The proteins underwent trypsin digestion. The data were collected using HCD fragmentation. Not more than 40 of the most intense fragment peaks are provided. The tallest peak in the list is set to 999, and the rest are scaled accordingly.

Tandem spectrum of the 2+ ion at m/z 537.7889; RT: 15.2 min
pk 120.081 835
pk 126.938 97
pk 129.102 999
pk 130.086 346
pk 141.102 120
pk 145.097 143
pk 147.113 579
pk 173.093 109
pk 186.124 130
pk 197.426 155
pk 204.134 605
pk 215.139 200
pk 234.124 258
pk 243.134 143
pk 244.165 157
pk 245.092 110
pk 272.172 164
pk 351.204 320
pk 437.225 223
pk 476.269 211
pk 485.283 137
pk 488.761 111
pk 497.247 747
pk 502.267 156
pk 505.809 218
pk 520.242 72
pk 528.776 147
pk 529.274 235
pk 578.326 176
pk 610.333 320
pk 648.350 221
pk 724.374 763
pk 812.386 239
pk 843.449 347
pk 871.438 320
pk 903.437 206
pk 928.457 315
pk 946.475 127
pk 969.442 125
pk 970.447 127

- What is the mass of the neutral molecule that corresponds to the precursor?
  Mass (neutral) 1073.563 Da, computed as (m/z − 1.00728) × 2.

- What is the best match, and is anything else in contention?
  1) RAPGDLNFGK, very high, 99%

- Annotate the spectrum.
  129.102 -> y1-H2O | 120.081 -> imm F | 724.374 -> b7 | 497.247 -> b5 | 204.134 -> y2 | 147.113 -> y1 | 843.449 -> a8 | 130.086 -> y1-NH3 | 610.333 -> b6 | 871.438 -> b8 | 351.204 -> y3 | 928.457 -> b9 | 529.274 -> prec-NH3²⁺ | 578.326 -> y5 | 528.776 -> prec-H2O²⁺ | 186.124 -> y2-H2O

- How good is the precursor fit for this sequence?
  The deviation from the calculated m/z of 537.7882 is +1.4 ppm.